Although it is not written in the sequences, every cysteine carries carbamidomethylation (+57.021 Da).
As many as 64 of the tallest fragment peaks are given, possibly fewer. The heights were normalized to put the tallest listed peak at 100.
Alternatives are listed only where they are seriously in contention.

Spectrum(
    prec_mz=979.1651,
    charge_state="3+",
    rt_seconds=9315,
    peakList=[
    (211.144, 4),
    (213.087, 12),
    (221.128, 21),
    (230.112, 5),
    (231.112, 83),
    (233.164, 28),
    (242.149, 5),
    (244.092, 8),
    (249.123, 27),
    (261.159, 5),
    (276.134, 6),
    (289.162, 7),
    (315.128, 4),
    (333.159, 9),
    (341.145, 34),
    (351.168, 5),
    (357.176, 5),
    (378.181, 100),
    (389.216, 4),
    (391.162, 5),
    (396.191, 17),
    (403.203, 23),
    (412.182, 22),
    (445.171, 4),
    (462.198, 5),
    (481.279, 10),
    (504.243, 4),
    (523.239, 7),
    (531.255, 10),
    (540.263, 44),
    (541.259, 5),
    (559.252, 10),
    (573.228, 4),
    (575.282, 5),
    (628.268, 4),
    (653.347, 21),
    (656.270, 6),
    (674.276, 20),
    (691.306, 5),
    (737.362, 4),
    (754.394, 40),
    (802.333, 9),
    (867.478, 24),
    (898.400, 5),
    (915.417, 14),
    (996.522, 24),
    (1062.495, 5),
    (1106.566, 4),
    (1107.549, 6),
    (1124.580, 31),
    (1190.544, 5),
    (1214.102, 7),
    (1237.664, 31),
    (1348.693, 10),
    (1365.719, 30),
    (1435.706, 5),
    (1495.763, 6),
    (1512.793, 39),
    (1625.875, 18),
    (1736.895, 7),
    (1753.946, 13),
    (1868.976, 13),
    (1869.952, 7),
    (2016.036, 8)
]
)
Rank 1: FTFIPDQAFDQLFQLQEITLHNNR
Chance of being right: 0.99
Next best: none found
Molecular formula: C135H199N35O39 | Calculated mass: 2934.4664 Da | Matched intensity: 88% | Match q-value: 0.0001 | Measured neutral mass: 2934.473 Da | Order not fixed by the main ion series: F1-T2, P5-A8, N23-R24
Peak annotations: 378.18 is b3-18; 231.11 is b2-18; 540.26 is y4; 754.39 is y6; 1512.79 is y12; 341.15 is int PDQ; 1124.58 is y9; 1237.66 is y10; 1365.72 is y11; 233.16 is int FI-28; 249.12 is b2; 867.48 is y7; 996.52 is y8; 403.20 is y3; 412.18 is int PDQA; 221.13 is a2; 653.35 is y5; 674.28 is int PDQAFD; 1625.88 is y13; 396.19 is b3; 1753.95 is y14; 1868.98 is y15; 213.09 is int PD; 559.25 is int PDQAF; 1348.69 is y11-17; 2016.04 is y16; 244.09 is int DQ; 1214.10 is y20^2+; 523.24 is y4-17; 1736.90 is y14-17; 289.16 is y2; 1495.76 is y12-17; 276.13 is int FQ; 1107.55 is y9-17; 261.16 is int FI; 462.20 is int DQAF; 357.18 is int DQL; 242.15 is int QL; 391.16 is int FDQ; 389.22 is int QLF; 737.36 is y6-17; 1106.57 is y9-18; 504.24 is int FDQL; 211.14 is int IP; 315.13 is int DQA

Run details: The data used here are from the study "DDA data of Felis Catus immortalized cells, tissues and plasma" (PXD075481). The specimen is from Felis catus. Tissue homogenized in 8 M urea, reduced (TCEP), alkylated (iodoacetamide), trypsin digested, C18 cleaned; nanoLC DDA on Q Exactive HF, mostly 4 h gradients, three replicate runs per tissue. Sample conditions: material: brain tissue; health: healthy. Cleaved with trypsin. MS/MS on Q Exactive HF, fragmentation by HCD.